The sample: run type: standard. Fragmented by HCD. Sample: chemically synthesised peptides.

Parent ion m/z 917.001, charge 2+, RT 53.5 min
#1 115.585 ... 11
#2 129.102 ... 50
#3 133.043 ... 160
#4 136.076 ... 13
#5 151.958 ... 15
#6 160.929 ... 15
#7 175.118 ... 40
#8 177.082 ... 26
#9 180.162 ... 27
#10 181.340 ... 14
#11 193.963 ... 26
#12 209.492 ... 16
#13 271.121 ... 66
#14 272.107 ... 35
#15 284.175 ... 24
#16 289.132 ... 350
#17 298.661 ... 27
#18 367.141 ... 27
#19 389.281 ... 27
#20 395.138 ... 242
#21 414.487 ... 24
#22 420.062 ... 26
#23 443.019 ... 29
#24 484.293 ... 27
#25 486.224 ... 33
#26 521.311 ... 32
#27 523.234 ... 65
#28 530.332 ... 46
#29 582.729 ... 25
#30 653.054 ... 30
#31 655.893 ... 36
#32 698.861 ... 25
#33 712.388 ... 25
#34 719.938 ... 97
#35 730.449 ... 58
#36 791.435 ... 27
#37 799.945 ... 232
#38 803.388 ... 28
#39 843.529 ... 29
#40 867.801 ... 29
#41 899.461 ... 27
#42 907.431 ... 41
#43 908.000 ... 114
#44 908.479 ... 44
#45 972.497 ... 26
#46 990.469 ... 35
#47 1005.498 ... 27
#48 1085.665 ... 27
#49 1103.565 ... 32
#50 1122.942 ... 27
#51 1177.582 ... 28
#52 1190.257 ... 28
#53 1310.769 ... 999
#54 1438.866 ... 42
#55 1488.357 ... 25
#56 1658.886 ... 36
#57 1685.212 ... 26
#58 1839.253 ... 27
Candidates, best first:
- SFC(+57.02)KPQELLSLLIER, 99%
Calculated monoisotopic mass: 1831.9866 Da
Stretches of unproven order: S1-F2, P5-Q6, E7-L8, S10-L11, L12-E14
What each peak is: 175.118 = y1, 530.332 = y4, 730.449 = y6, 843.529 = y7, 1085.665 = y9, 1310.769 = y11, 655.893 = y11++, 1438.866 = y12, 719.938 = y12++, 799.945 = y13++, 395.138 = b3, 523.234 = b4, 990.469 = b8, 1103.565 = b9, 1658.886 = b14, 791.435 = y13-NH3++, 367.141 = a3, 908.000 = parent-H2O++, 908.479 = parent-NH3++, 289.132 = internal C(+57.02)K, 133.043 = imm(C(cam))